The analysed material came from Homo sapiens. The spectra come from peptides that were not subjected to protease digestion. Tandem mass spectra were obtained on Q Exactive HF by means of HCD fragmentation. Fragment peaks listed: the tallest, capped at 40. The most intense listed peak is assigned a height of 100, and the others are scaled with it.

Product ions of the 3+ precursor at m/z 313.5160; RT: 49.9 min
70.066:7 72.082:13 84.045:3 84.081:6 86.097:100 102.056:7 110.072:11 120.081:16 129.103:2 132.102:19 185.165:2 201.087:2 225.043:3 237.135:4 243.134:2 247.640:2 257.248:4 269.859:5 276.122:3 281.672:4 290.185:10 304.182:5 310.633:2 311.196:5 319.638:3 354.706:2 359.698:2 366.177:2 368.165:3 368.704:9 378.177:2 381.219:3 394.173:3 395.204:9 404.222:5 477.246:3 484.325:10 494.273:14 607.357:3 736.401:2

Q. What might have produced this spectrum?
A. KEHVIEAL (0.99)

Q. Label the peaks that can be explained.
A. 86.097 imm L/I, 132.102 y(1), 494.273 b(4), 72.082 imm V, 110.072 imm H, 368.704 b(6)^2, 395.204 b(3), 102.056 imm E, 84.081 imm K-17, 304.182 b(5)^2, 404.222 b(7)^2, 237.135 internal-HV, 607.357 b(5), 84.045 imm E-18, 477.246 b(4)-17, 366.177 internal-EHV, 247.640 b(4)^2, 378.177 b(3)-17, 736.401 b(6), 201.087 internal-EA, 243.134 internal-IE, 359.698 b(6)-18^2